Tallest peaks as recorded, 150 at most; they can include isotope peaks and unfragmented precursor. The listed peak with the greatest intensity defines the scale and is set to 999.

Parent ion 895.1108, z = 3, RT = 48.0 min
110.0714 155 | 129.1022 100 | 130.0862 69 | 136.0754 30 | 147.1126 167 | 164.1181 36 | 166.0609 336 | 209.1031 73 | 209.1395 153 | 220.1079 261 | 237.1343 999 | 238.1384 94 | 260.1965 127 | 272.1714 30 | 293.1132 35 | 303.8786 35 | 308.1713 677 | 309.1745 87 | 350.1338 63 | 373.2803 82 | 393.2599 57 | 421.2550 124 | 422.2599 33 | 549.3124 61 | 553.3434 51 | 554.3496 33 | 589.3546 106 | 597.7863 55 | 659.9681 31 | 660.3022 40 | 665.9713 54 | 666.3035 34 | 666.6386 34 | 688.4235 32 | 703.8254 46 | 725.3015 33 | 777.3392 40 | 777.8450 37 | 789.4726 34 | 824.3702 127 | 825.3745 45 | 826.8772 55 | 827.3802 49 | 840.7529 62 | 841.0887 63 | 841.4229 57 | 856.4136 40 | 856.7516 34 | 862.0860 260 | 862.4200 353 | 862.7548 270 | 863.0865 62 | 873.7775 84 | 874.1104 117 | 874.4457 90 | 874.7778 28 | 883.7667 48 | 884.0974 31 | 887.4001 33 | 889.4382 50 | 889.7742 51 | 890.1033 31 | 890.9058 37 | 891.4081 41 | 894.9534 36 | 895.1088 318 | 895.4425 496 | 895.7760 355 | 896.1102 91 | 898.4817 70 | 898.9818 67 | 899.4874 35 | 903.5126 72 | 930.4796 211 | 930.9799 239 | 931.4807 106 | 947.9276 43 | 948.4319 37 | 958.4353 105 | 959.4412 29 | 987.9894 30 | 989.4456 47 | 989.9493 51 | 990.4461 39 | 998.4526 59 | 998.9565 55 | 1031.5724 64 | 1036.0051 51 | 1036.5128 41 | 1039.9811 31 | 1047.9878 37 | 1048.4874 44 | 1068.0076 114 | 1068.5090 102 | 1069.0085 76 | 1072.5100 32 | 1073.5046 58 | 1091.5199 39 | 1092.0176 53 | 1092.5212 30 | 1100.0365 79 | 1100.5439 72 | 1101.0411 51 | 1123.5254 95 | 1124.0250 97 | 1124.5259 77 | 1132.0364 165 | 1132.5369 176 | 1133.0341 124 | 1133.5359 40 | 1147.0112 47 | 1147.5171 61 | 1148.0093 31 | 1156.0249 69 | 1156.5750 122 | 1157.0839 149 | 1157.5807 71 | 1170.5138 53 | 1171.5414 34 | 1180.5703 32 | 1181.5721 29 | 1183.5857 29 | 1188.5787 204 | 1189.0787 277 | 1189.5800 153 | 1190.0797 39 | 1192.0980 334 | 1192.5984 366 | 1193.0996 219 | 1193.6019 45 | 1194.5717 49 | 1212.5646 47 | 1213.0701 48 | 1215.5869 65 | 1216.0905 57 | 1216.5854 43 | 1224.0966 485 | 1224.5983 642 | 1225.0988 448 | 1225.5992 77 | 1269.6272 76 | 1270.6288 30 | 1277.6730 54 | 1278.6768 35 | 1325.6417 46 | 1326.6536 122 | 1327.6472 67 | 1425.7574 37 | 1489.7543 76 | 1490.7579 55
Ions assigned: 147.1126 = y1 +K | 260.1965 = y2 +I | 373.2803 = y3 +L | 589.3546 = y5 +SE | 688.4235 = y6 +V | 789.4726 = y7 +T | 903.5126 = y8 +N | 1031.5724 = y9 +Q | 1277.6730 = y11 +M[Oxidation]V | 1489.7543 = y13 +PD | 930.4796 = y16++ +VRD | 987.9894 = y17++ +D | 1068.0076 = y18++ +C[Carbamidomethyl] | 1132.0364 = y19++ +Q | 1188.5787 = y20++ +I | 1224.0966 = y21++ +A | 862.0860 = y22+++ +H | 237.1343 = b2 +VH | 308.1713 = b3 +A | 421.2550 = b4 +I | 549.3124 = b5 +Q | 824.3702 = b7 +C[Carbamidomethyl]D | 1194.5717 = b10 +VRD | 597.7863 = b10++ | 703.8254 = b12++ +PD | 777.3392 = b13++ +M[Oxidation] | 826.8772 = b14++ +V | 890.9058 = b15++ +Q | 947.9276 = b16++ +N | 998.4526 = b17++ +T | 1047.9878 = b18++ +V | 1156.0249 = b20++ +SE | 1212.5646 = b21++ +L | 129.1022 = y1-H2O | 130.0862 = y1-NH3 | 1425.7574 = y13-CH4SO | 898.4817 = y16-CH4SO++ | 1036.0051 = y18-CH4SO++ | 1100.0365 = y19-CH4SO++ | 1123.5254 = y19-NH3++ | 1156.5750 = y20-CH4SO++ | 1192.0980 = y21-CH4SO++ | 1215.5869 = y21-NH3++ | 989.4456 = b17-H2O++ | 1147.0112 = b20-H2O++ | 209.1395 = a2 | 393.2599 = a4 | 873.7775 = parent-CH4SO+++ | 889.4382 = parent-NH3+++ | 895.1088 = parent+++ | 209.1031 = int. HA | 110.0714 = immonium H | 238.1384 = b2 13C | 309.1745 = b3 13C | 422.2599 = b4 13C | 777.8450 = b13++ 13C | 825.3745 = b7 13C | 827.3802 = b14++ 13C | 862.4200 = y22+++ 13C | 862.7548 = y22+++ 13C2 | 863.0865 = y22+++ 13C3 | 874.1104 = parent-CH4SO+++ 13C | 874.4457 = parent-CH4SO+++ 13C2 | 874.7778 = parent-CH4SO+++ 13C3 | 889.7742 = parent-NH3+++ 13C | 890.1033 = parent-NH3+++ 13C2 | 891.4081 = b15++ 13C | 895.4425 = parent+++ 13C | 895.7760 = parent+++ 13C2 | 896.1102 = parent+++ 13C3 | 898.9818 = y16-CH4SO++ 13C | 899.4874 = y16-CH4SO++ 13C2 | 930.9799 = y16++ 13C | 931.4807 = y16++ 13C2 | 948.4319 = b16++ 13C | 989.9493 = b17-H2O++ 13C | 990.4461 = b17-H2O++ 13C2 | 998.9565 = b17++ 13C | 1036.5128 = y18-CH4SO++ 13C | 1048.4874 = b18++ 13C | 1068.5090 = y18++ 13C | 1069.0085 = y18++ 13C2 | 1100.5439 = y19-CH4SO++ 13C | 1101.0411 = y19-CH4SO++ 13C2 | 1124.0250 = y19-NH3++ 13C | 1124.5259 = y19-NH3++ 13C2 | 1132.5369 = y19++ 13C | 1133.0341 = y19++ 13C2 | 1133.5359 = y19++ 13C3 | 1147.5171 = b20-H2O++ 13C | 1148.0093 = b20-H2O++ 13C2 | 1157.0839 = y20-CH4SO++ 13C | 1157.5807 = y20-CH4SO++ 13C2 | 1189.0787 = y20++ 13C | 1189.5800 = y20++ 13C2 | 1190.0797 = y20++ 13C3 | 1192.5984 = y21-CH4SO++ 13C | 1193.0996 = y21-CH4SO++ 13C2 | 1193.6019 = y21-CH4SO++ 13C3 | 1213.0701 = b21++ 13C | 1216.0905 = y21-NH3++ 13C | 1216.5854 = y21-NH3++ 13C2 | 1224.5983 = y21++ 13C | 1225.0988 = y21++ 13C2 | 1225.5992 = y21++ 13C3 | 1278.6768 = y11 13C | 1490.7579 = y13 13C
Top candidate: VHAIQC[Carbamidomethyl]DVRDPDM[Oxidation]VQNTVSELIK
Assignment confidence: 99%
Elemental formula: C112H187N33O39S2
Calculated mass: 2682.3105 Da
Explained intensity: 85%
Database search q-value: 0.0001
Organism: Homo sapiens

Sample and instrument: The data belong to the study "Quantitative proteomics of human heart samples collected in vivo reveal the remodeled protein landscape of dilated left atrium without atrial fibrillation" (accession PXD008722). The sample is from Homo sapiens. The sample: material: right atrium biopsy; clinical group: mitral valve regurgitation; fraction: 4. The proteins underwent trypsin digestion. MS/MS on Q Exactive, fragmentation by HCD.